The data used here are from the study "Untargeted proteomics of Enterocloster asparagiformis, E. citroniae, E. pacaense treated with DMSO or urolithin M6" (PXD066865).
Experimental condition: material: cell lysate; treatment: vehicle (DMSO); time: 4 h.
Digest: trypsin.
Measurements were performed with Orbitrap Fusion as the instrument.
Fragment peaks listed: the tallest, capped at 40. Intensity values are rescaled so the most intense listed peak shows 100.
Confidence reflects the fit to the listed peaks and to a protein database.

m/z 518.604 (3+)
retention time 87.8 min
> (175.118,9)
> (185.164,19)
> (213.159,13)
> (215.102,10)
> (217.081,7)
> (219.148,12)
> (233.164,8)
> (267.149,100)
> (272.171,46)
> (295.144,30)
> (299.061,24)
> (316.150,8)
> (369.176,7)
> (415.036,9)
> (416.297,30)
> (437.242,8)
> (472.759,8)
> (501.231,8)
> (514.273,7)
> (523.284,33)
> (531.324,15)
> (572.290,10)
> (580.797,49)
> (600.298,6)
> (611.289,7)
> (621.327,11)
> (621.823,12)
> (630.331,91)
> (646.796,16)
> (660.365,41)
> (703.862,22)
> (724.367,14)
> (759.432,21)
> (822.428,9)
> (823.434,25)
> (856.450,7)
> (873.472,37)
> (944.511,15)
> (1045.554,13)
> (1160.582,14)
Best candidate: FFVDTANVEDIRK
Conf.: 99%
Modifications: none; Chemical formula: C70H108N18O22; Theoretical neutral mass: 1552.7886 Da; Explained intensity: 72%; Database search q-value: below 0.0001; Taxon: Enterocloster hominis; Measured neutral mass: 1552.790 Da
Labelled peaks:
> (175.118,9) ?
> (185.164,19) ?
> (213.159,13) ?
> (215.102,10) internal-VD
> (217.081,7) internal-DT
> (219.148,12) ?
> (233.164,8) ?
> (267.149,100) a2
> (272.171,46) ?
> (295.144,30) b2
> (299.061,24) ?
> (316.150,8) internal-VDT
> (369.176,7) ?
> (415.036,9) ?
> (416.297,30) y3
> (437.242,8) y7++
> (472.759,8) y8++
> (501.231,8) ?
> (514.273,7) y9-H2O++
> (523.284,33) y9++
> (531.324,15) y4
> (572.290,10) y10-NH3++
> (580.797,49) y10++
> (600.298,6) ?
> (611.289,7) ?
> (621.327,11) y11-H2O++
> (621.823,12) y11-NH3++
> (630.331,91) y11++
> (646.796,16) ?
> (660.365,41) y5
> (703.862,22) y12++
> (724.367,14) ?
> (759.432,21) y6
> (822.428,9) ?
> (823.434,25) ?
> (856.450,7) y7-NH3
> (873.472,37) y7
> (944.511,15) y8
> (1045.554,13) y9
> (1160.582,14) y10